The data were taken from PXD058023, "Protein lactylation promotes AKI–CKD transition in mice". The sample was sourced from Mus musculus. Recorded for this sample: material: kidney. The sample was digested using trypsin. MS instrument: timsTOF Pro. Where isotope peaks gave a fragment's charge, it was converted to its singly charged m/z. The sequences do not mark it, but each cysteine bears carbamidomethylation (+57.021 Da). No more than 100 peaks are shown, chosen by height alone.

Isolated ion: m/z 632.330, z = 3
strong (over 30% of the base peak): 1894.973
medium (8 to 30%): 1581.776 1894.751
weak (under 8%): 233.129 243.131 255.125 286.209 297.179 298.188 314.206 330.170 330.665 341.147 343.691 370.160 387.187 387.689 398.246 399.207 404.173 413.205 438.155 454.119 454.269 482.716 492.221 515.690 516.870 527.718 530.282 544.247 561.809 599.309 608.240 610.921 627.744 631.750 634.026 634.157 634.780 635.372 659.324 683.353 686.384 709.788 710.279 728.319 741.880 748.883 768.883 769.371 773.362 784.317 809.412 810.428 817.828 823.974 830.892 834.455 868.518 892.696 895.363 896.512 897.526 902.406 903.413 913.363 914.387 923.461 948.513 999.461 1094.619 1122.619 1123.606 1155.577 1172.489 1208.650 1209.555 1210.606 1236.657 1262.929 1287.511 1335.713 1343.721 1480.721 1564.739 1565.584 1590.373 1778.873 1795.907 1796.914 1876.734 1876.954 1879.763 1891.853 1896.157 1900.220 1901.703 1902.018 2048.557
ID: VK[hydroxyisobutyryl]TDRPLPENPYHSR, probability 40%
Fragment matches: 1894.973 p | 1581.776 y(13) | 1795.907 y(14) | 659.324 y(5) | 999.461 y(8) | 1236.657 b(10) | 896.512 b(7) | 773.362 y(6) | 1796.914 y(14) iso1 | 1480.721 y(12) | 314.206 b(2) | 599.309 y(14) 3+ | 1094.619 a(9) | 868.518 a(7) | 561.809 b(9) 2+ | 1564.739 y(13)-NH3 | 1122.619 b(9) | 530.282 b(4) | 686.384 b(5) | 902.406 y(7) | 1778.873 y(14)-NH3 | 748.883 b(12) 2+ | 399.207 y(3) | 683.353 y(11) 2+ | 343.691 b(5) 2+ | 330.170 y(5) 2+ | 387.187 y(6) 2+ | 297.179 b(2)-NH3 | 286.209 a(2)